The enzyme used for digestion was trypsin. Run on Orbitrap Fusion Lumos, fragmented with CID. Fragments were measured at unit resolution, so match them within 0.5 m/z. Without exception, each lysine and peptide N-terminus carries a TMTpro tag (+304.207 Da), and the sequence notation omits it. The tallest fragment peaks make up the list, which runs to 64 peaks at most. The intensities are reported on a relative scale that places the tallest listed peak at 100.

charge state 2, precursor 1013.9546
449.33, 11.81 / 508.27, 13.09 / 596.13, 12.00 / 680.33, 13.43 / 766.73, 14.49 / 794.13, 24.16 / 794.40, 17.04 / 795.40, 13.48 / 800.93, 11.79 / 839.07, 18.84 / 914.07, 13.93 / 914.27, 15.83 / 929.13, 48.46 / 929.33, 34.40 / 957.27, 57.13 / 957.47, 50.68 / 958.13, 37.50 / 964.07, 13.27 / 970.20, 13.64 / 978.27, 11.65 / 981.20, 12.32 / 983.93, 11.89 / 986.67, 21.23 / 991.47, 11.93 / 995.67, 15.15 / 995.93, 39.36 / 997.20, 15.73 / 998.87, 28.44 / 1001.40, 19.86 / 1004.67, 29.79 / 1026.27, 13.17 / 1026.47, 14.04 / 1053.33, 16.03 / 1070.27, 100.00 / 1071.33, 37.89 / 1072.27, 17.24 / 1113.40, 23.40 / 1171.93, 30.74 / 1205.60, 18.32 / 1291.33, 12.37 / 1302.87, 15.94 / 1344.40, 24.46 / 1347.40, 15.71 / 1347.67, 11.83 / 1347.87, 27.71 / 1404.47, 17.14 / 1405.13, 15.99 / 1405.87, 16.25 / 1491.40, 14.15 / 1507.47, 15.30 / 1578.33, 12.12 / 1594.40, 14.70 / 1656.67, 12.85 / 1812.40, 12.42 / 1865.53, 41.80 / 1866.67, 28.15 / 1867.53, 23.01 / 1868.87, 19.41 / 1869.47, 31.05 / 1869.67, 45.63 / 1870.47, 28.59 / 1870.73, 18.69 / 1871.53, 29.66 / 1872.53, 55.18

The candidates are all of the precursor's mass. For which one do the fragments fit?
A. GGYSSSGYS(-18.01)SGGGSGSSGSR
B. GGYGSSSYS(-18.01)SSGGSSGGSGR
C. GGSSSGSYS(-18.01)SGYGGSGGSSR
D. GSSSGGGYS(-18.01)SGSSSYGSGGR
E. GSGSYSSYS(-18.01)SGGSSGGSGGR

D, that is, GSSSGGGYS(-18.01)SGSSSYGSGGR. b and y ions matched in the spectrum: 1 for A, 3 for B, 2 for C, 16 for D and 3 for E.

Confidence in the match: probable
Fragment matches:
mz,ion
1070.27,y12
957.27,b8
1071.33,y12 isotope
929.33,a8
1004.67,p-H2O(2+)
1344.40,b13
794.13,b7
1113.40,b10
1001.40,y11
1404.47,y16
1053.33,y12-NH3
914.27,y10
1347.40,y15
1594.40,b15
1491.40,y17
1026.47,b9
680.33,b5
508.27,a3
1578.33,y18
596.13,y6
449.33,b2